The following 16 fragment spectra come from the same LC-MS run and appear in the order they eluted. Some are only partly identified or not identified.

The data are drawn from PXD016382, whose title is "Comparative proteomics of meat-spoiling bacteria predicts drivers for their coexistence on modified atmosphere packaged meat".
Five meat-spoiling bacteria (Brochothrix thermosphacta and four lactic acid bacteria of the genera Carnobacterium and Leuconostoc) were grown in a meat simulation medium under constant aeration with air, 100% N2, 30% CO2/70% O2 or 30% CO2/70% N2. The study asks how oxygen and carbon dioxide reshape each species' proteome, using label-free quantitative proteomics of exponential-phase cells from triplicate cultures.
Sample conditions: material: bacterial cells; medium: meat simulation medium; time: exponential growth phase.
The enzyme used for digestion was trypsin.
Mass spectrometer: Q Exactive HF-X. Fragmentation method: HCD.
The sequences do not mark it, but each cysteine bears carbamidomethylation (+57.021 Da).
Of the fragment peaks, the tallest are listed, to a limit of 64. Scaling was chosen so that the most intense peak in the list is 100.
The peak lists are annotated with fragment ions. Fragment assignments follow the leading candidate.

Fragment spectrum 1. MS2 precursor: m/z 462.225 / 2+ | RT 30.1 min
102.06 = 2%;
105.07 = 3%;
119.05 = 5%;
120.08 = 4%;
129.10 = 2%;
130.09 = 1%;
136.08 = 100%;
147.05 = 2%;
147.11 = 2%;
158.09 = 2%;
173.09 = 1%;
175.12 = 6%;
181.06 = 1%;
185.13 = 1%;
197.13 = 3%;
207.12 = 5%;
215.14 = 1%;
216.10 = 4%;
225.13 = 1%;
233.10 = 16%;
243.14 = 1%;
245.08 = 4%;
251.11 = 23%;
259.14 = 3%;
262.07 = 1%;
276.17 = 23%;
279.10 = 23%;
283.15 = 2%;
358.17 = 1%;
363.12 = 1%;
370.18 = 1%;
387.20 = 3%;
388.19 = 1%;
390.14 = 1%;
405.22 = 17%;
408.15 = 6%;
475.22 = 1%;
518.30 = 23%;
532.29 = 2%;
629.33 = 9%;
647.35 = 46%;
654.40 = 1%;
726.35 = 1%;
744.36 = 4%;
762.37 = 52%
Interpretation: no confident match

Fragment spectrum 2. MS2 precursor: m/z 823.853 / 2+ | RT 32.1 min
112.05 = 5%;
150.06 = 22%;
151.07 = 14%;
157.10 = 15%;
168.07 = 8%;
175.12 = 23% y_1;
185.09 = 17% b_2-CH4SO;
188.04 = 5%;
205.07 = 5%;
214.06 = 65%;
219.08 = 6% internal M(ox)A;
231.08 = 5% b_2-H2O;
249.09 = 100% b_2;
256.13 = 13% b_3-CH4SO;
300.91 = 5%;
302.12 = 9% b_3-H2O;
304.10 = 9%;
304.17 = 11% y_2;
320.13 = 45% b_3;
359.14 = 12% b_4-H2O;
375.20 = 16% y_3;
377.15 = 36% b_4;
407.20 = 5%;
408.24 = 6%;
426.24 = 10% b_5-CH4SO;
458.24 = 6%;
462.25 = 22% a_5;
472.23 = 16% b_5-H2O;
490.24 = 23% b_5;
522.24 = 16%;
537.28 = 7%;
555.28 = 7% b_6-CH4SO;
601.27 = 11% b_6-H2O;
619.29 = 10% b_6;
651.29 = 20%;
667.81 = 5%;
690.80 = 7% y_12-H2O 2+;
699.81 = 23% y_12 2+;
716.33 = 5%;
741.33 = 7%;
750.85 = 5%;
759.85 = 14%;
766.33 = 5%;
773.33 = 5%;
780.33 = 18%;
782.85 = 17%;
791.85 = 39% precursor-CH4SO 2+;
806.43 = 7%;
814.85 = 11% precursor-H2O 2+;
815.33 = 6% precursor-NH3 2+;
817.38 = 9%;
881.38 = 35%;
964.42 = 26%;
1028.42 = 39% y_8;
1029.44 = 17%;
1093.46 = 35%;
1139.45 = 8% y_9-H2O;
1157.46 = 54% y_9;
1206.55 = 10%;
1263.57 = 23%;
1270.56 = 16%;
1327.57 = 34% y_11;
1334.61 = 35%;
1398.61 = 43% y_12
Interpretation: TM(ox)AGLEMTEEM(diox)AER (prob. 0.50); alternatively TM(ox)AGLEM(diox)TEEMAER (prob. 0.35)
The site of the modification is ambiguous.

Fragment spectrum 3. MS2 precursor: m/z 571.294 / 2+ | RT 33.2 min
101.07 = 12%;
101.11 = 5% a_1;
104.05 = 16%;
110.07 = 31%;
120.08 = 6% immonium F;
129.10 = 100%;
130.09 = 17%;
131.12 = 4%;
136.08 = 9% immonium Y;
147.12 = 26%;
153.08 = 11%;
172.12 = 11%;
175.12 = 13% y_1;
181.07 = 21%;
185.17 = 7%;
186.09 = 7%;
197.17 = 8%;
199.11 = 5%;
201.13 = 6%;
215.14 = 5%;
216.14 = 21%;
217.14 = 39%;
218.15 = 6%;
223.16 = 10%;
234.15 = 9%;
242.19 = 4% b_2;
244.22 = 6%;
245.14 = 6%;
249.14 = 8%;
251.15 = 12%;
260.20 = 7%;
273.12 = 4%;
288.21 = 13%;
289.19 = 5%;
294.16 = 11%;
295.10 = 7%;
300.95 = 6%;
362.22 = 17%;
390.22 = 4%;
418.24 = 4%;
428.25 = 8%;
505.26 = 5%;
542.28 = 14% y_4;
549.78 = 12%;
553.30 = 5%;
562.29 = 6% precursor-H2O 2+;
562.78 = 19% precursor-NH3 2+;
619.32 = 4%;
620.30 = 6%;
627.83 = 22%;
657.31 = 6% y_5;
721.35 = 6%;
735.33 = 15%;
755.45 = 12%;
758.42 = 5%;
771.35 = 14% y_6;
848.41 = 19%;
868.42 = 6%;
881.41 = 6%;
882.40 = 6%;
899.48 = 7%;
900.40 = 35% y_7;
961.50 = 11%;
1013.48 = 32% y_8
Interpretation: KLENN(deam)FYGR (prob. 0.95)

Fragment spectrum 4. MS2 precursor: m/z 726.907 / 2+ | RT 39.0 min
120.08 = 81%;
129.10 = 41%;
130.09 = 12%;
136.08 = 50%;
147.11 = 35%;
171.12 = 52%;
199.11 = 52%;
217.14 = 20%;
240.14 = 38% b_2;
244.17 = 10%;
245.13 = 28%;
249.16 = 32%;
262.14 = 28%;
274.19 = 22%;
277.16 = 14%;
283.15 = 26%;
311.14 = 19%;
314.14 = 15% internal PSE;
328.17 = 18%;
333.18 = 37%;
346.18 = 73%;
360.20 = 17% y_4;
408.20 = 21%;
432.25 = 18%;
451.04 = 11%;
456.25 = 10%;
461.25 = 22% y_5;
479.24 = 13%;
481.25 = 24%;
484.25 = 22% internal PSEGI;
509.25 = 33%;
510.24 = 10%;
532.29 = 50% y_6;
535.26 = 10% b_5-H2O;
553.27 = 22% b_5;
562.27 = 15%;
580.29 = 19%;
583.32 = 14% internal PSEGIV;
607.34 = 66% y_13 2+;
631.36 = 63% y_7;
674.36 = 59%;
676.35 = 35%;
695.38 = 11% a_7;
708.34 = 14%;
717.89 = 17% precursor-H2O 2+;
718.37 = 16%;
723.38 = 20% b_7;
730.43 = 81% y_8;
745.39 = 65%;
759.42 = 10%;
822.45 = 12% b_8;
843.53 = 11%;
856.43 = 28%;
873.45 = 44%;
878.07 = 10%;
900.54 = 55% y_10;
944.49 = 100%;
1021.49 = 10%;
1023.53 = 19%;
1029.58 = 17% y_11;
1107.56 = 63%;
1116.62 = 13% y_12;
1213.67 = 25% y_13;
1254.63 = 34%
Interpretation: (pyro)-EKPSEGIVVATGAGR (prob. 0.65)

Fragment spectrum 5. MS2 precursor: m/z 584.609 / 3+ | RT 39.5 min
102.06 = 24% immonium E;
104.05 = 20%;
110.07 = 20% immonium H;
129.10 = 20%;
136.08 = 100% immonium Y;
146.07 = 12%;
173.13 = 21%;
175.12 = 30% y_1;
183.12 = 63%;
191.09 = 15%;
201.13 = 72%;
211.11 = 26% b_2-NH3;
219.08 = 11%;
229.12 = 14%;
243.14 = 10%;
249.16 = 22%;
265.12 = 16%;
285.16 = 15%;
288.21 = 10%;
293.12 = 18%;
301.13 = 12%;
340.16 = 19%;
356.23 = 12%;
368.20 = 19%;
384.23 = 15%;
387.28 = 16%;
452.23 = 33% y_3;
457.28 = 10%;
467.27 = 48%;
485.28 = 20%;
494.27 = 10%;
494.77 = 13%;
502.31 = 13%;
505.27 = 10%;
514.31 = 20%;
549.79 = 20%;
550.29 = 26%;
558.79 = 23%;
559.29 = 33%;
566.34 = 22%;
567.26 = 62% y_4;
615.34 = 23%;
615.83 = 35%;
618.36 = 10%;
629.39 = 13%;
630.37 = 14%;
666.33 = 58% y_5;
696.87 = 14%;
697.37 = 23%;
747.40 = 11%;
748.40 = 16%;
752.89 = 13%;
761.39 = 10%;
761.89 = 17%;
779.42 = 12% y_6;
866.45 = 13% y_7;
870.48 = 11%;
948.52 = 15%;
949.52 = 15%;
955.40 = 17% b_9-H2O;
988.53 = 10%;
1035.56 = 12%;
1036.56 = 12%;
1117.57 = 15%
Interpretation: LNHEGN(deam)GYSLVDYNR (prob. 0.60); alternatively LN(deam)HEGNGYSLVDYNR (prob. 0.25)
The site of the modification is ambiguous.

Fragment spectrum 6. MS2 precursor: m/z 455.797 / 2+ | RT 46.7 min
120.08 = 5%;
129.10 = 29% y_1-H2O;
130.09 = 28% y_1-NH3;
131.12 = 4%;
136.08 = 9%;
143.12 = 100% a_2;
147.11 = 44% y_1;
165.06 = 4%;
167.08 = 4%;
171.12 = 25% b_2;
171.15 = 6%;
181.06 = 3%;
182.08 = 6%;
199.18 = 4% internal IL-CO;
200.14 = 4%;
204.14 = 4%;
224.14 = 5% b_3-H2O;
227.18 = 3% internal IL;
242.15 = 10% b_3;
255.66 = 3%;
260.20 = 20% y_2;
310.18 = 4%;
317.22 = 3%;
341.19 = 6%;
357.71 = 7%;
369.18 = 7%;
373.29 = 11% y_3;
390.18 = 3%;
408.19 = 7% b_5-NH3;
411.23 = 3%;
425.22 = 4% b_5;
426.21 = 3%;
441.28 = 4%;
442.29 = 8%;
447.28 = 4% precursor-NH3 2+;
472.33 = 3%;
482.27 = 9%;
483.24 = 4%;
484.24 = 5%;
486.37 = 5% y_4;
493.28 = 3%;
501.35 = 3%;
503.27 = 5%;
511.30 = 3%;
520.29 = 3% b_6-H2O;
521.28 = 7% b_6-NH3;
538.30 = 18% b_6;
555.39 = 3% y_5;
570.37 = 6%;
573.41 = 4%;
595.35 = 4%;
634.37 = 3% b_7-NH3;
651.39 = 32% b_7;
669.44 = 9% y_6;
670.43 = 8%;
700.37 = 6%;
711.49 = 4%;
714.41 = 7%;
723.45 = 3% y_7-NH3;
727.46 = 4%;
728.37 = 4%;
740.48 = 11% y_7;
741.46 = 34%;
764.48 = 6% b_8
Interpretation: GIANS(-h2o)ILIK (prob. 0.70)

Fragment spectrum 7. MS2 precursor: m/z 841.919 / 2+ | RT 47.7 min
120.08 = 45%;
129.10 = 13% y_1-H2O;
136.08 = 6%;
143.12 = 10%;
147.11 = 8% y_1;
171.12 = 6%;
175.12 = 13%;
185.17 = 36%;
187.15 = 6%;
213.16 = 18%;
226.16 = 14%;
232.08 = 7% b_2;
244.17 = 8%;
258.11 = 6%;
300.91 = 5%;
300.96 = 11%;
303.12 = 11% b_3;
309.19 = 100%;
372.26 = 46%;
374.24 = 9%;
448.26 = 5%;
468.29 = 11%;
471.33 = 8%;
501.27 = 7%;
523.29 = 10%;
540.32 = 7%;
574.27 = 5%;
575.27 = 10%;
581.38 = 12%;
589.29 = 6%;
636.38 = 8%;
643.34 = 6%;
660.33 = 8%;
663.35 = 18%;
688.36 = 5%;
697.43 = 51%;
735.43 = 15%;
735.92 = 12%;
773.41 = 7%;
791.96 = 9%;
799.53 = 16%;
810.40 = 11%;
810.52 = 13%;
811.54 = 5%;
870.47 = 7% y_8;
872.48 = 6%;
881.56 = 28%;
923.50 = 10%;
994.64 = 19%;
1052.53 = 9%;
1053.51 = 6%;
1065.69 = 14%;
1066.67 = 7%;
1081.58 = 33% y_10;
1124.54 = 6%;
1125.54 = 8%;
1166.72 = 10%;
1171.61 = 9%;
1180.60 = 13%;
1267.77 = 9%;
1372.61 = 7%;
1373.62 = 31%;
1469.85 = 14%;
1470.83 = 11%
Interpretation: CAAEGLPNAVTLSDHK (prob. 0.40)

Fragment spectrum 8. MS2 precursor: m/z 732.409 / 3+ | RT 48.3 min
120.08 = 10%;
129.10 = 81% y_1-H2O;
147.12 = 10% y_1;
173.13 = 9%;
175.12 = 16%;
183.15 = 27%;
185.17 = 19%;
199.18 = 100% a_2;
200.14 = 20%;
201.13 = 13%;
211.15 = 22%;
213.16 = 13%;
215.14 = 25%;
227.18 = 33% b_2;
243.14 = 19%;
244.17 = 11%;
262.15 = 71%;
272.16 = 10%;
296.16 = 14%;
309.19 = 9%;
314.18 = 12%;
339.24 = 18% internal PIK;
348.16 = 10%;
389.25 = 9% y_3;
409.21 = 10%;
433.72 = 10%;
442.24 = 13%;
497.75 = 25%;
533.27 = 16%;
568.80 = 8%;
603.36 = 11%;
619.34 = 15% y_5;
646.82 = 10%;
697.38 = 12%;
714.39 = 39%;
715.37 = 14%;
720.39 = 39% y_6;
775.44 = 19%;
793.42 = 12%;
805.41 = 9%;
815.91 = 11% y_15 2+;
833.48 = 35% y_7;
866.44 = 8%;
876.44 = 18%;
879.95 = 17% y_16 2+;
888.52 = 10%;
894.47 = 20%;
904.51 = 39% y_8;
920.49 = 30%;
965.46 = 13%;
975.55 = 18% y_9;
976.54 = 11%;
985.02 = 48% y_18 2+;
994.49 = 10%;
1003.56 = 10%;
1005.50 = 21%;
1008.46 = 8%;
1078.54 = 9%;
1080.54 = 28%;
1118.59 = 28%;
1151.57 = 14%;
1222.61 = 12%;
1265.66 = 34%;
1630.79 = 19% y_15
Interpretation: LIPIKPADEDQAALTTEIEK (prob. 0.90)

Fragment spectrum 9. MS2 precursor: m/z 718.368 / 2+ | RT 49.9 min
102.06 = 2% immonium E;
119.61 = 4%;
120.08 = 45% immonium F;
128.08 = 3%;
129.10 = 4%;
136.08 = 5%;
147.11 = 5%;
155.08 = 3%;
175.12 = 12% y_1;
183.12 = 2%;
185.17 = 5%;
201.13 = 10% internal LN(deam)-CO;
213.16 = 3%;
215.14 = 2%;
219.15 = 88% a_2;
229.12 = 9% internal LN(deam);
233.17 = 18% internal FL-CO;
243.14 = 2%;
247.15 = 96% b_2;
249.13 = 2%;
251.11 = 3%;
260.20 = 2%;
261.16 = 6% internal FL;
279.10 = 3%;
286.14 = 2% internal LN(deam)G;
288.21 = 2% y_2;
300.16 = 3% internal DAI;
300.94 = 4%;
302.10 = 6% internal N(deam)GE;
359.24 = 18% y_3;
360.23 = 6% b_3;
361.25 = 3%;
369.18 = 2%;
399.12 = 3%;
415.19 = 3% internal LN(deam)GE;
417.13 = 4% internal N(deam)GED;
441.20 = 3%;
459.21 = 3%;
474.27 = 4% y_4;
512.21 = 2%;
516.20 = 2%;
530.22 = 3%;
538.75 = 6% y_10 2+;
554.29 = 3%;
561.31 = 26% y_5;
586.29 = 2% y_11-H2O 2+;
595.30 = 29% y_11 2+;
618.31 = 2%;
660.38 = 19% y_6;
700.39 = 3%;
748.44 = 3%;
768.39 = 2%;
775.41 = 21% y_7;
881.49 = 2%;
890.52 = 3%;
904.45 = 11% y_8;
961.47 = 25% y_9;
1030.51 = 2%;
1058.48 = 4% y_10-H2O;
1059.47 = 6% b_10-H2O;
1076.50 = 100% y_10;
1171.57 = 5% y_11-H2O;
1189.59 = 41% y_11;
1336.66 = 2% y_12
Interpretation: VFLN(deam)GEDVSDAIR (prob. 0.99)

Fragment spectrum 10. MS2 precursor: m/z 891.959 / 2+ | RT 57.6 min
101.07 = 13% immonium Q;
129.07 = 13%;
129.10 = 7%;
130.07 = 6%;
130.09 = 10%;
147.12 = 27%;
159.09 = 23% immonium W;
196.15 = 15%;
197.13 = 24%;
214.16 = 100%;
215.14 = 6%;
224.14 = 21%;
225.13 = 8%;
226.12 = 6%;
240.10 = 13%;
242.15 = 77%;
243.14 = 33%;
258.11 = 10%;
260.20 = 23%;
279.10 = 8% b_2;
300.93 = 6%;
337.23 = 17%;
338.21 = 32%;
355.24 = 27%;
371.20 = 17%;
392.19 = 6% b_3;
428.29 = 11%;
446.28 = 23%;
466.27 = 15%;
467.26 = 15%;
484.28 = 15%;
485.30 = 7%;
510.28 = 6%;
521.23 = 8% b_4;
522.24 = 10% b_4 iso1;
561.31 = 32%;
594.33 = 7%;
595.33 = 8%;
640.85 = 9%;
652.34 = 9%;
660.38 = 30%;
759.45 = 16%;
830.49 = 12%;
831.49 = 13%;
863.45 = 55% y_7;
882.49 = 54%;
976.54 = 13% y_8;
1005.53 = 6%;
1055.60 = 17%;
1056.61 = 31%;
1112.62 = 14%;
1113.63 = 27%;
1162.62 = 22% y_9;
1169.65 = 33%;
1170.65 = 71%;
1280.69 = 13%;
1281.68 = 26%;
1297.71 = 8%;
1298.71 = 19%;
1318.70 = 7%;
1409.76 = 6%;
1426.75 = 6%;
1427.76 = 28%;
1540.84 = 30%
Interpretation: YDIEVWIPSQNVYR with an M+1 precursor (prob. 0.90)

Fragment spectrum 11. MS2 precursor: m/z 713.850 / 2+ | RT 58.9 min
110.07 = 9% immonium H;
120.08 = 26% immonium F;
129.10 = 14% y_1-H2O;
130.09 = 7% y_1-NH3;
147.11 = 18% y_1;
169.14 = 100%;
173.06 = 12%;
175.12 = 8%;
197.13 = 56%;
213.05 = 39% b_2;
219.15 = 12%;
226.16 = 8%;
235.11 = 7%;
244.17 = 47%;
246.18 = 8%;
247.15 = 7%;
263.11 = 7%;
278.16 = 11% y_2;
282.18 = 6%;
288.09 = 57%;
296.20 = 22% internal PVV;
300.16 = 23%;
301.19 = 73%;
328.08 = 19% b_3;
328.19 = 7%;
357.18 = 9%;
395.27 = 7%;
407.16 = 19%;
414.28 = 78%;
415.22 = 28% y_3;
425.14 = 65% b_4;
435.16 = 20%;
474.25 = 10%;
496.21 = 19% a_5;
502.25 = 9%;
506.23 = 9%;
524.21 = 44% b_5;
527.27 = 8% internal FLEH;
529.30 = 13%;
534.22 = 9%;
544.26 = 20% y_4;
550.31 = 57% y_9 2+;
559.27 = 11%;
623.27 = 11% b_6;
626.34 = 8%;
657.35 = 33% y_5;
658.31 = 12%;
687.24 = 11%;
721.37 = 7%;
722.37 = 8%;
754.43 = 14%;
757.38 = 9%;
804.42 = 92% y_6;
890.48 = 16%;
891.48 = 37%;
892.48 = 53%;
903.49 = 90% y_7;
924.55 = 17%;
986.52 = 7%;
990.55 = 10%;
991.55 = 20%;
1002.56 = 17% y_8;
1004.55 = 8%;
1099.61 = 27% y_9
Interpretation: DN(-nh3)DPVVFLEHMK (prob. 0.75)

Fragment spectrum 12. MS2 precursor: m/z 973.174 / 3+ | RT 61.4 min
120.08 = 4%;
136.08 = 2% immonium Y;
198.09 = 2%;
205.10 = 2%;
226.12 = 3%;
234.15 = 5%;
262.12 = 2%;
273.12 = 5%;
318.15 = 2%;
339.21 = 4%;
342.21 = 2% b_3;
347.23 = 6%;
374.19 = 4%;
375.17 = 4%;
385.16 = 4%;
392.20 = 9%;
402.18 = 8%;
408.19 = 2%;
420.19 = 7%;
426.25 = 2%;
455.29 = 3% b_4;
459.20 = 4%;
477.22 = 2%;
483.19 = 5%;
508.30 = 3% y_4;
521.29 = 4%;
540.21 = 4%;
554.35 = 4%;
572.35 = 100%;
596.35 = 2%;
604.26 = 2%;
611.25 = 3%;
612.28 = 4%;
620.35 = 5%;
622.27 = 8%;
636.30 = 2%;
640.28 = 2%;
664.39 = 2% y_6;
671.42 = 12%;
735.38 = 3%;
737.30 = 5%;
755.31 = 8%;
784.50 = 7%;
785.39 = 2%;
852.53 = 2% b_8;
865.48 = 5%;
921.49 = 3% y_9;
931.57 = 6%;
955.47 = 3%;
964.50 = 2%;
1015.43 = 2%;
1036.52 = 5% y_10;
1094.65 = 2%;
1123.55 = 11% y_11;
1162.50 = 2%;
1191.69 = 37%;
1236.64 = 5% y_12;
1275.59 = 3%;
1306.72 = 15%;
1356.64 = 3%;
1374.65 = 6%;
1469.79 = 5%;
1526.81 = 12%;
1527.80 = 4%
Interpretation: EVLLVANIGSPGDMEGVISN(deam)GAEGVGLYR (prob. 0.90)

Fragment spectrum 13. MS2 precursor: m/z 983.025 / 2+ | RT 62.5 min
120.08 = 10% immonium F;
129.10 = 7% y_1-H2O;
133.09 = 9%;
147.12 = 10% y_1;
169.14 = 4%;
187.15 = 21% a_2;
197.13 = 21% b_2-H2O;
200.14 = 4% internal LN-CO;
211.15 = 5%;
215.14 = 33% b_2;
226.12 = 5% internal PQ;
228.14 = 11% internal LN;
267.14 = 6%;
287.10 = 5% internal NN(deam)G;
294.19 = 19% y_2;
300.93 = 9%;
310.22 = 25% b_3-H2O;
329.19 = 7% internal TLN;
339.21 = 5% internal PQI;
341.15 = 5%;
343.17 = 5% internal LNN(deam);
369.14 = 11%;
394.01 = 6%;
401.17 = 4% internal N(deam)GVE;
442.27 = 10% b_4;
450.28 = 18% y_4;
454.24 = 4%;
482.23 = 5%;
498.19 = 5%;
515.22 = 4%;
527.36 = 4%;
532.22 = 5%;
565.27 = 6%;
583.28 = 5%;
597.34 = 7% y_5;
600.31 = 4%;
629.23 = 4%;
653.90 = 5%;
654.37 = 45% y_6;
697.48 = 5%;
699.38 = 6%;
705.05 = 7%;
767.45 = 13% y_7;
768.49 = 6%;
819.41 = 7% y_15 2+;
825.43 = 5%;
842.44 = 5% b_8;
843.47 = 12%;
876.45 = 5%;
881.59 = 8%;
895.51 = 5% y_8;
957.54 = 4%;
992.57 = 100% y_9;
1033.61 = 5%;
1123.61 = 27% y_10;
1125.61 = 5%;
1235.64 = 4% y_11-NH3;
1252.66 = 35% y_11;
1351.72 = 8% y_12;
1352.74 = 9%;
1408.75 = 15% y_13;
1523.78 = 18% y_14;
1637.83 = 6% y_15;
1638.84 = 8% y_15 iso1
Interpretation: ITLNN(deam)GVEMPQIGFGVFK (prob. 0.99)

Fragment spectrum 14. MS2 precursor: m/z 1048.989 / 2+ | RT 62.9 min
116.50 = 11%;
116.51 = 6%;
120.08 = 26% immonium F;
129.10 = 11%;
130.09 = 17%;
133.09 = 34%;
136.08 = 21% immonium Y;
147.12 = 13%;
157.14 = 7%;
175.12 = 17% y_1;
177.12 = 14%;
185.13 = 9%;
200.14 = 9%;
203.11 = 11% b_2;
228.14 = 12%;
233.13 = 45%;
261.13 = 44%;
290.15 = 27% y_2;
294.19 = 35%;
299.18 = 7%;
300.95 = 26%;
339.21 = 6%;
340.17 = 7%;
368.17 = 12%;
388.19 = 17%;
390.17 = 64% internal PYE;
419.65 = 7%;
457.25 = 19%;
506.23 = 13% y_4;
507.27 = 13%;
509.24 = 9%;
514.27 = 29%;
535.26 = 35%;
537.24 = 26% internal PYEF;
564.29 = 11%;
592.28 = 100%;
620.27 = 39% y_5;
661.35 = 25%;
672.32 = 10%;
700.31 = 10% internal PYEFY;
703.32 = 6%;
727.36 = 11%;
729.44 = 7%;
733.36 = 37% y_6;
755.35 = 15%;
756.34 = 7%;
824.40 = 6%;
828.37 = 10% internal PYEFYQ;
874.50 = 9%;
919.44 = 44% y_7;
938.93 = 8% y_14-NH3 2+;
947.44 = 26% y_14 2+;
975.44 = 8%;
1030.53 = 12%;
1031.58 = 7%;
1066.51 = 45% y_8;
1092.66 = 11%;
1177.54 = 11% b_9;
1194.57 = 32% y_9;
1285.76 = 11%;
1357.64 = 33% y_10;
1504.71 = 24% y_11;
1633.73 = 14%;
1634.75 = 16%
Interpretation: TTPYEFYQFWLNTDDR with an M+1 precursor (prob. 0.99)

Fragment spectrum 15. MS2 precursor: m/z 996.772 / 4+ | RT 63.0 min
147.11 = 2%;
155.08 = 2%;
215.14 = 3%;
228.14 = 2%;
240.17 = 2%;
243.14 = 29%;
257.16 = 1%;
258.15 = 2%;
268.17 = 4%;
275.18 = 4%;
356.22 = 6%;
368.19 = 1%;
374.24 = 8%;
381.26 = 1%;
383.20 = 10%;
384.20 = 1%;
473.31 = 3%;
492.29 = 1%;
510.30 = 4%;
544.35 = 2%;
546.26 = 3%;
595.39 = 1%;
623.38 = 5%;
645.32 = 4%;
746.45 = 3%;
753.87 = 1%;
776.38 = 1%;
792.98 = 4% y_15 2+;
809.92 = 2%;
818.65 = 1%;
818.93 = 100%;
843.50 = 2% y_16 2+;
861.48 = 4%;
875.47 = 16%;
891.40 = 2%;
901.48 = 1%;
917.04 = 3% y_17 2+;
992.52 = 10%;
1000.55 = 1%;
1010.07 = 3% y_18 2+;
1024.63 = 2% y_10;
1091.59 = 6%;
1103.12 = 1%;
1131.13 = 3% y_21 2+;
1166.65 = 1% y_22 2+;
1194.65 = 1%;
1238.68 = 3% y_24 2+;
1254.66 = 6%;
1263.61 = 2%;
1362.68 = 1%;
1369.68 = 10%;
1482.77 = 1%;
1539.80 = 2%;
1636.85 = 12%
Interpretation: LGASEMSGGSTTISNIGSAGGQWFTPVINHPEVAILGIGR with an M+2 precursor (prob. 0.50); alternatively LGASEMSGGSTTISN(deam)IGSAGGQWFTPVINHPEVAILGIGR with an M+1 precursor (prob. 0.05)
A deamidated peptide is hard to tell from a heavier isotope of the unmodified one.

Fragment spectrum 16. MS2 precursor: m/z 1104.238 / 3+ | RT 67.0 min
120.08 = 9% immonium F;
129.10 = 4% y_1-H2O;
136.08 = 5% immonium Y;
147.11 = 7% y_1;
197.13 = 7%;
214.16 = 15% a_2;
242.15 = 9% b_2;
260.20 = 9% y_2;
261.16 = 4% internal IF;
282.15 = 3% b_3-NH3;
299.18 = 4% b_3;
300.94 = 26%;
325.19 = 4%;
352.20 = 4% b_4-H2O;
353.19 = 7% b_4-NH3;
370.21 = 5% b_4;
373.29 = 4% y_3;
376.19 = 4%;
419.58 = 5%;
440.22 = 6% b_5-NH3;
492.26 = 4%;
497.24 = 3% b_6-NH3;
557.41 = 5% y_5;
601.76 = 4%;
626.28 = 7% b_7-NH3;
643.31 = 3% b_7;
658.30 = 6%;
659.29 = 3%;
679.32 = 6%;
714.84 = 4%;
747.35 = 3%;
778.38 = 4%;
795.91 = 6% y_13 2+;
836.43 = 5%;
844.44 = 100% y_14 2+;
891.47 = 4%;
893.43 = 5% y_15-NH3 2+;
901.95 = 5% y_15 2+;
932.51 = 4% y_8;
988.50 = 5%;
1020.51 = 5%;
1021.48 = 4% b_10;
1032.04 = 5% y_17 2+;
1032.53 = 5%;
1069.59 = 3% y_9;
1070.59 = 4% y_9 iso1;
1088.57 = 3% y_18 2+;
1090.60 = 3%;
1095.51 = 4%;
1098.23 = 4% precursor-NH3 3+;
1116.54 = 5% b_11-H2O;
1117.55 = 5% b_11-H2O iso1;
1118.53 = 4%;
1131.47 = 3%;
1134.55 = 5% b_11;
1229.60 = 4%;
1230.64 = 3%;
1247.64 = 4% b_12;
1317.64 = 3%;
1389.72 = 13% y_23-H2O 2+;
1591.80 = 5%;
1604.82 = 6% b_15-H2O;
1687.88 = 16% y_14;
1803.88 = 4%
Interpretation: QLGASGESYQLIFLDPPYNFHEMDALLIK with an M+1 precursor (prob. 0.99)